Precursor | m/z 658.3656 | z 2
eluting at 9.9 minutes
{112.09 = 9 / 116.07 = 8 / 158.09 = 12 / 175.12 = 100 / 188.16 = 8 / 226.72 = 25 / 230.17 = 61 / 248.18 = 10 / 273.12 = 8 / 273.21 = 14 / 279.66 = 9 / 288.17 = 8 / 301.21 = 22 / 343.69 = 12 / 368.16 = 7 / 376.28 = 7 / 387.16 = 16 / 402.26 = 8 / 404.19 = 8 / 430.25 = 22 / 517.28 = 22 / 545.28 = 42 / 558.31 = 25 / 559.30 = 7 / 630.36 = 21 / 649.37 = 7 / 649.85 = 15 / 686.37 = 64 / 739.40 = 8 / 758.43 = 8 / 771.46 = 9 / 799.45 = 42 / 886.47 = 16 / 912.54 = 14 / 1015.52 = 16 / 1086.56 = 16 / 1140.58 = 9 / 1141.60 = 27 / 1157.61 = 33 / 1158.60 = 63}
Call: (tmt)-AEQQLINDR
Certainty: 99%
Modified residues: a TMT 6/10/11-plex tag on the N-terminus
Elemental formula: C52[13C]4H95N16[15N]O19
Mass error: +5.5 ppm
Share of listed intensity explained: 67%
Backbone bonds with an ion: 7 of 8
Peak annotations: [(112.09, "Imm-R-NH3"), (158.09, "y1-NH3"), (175.12, "y1"), (230.17, "intact tag"), (273.12, "y2-NH3"), (273.21, "a1"), (301.21, "b1"), (387.16, "y3-NH3"), (402.26, "a2"), (404.19, "y3"), (430.25, "b2"), (517.28, "y4"), (558.31, "b3"), (630.36, "y5"), (649.37, "parent-H2O 2+"), (649.85, "parent-NH3 2+"), (686.37, "b4"), (758.43, "y6"), (771.46, "a5"), (799.45, "b5"), (886.47, "y7"), (912.54, "b6"), (1015.52, "y8"), (1141.60, "b8")]

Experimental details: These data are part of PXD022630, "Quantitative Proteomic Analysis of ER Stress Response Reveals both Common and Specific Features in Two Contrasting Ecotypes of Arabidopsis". The sample was taken from Arabidopsis thaliana. Proteolytic enzyme: trypsin. Fragmentation: HCD; instrument: Q Exactive.